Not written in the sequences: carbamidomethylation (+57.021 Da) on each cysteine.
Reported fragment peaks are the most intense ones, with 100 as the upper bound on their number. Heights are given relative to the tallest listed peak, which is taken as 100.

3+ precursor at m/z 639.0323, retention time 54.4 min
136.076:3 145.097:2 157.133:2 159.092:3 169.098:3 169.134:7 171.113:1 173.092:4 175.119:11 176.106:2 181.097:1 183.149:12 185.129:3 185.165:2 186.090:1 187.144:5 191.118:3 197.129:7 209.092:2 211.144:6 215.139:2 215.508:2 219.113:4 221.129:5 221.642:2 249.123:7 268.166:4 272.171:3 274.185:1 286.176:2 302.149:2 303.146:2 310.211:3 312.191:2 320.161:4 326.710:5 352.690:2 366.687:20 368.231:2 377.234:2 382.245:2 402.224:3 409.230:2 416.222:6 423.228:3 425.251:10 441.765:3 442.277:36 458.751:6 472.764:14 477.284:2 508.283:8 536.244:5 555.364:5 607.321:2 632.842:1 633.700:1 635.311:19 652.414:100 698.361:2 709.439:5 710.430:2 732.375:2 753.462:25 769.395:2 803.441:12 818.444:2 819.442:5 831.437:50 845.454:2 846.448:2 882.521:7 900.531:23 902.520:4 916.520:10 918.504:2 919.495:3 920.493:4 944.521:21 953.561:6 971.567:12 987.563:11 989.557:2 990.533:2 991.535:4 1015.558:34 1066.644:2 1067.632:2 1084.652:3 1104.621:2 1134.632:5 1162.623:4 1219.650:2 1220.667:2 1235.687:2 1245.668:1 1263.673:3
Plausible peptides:
- YRSEVPVLAFTPIPAVR [almost certain]
Molecular formula: C90H143N23O23
Monoisotopic mass: 1914.0727 Da
Intensity explained: 84%
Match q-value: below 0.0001
Protein match: Pyruvate kinase (pykA, Q0RH54)
Residues whose order the peaks leave open: Y1-E4, P14-A15
Peak annotations: 136.076 immonium Y | 157.133 internal LA-CO | 169.098 internal PA | 169.134 internal VP-CO | 171.113 internal AV | 175.119 y1 | 183.149 internal PI-CO | 185.129 internal LA | 191.118 internal AF-CO | 197.129 internal VP | 211.144 internal PI | 219.113 internal AF | 221.129 internal FT-CO | 221.642 y4^2 | 249.123 internal FT | 268.166 internal PAV | 274.185 y2 | 302.149 internal AFT-H2O | 303.146 b2-NH3 | 310.211 internal PVL | 312.191 internal TPI | 320.161 internal AFT | 326.710 y6^2 | 366.687 b6^2 | 368.231 y7-H2O^2 | 377.234 y7^2 | 416.222 b7^2 | 425.251 y4-NH3 | 441.765 y8-H2O^2 | 442.277 y4 | 472.764 b8^2 | 477.284 y9-H2O^2 | 508.283 b9^2 | 536.244 b4 | 555.364 y5 | 607.321 a5 | 635.311 b5 | 652.414 y6 | 753.462 y7 | 803.441 a7 | 831.437 b7 | 882.521 y8-H2O | 900.531 y8 | 916.520 a8 | 944.521 b8 | 953.561 y9-H2O | 971.567 y9 | 987.563 a9 | 1015.558 b9 | 1066.644 y10-H2O | 1067.632 y10-NH3 | 1084.652 y10 | 1134.632 a10 | 1162.623 b10 | 1245.668 b11-H2O | 1263.673 b11

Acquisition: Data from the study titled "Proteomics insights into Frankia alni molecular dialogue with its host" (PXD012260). Derived from Frankia alni ACN14a. Sample conditions: strain: ACN14a. Proteins were subjected to digestion with trypsin. MS instrument: Q Exactive.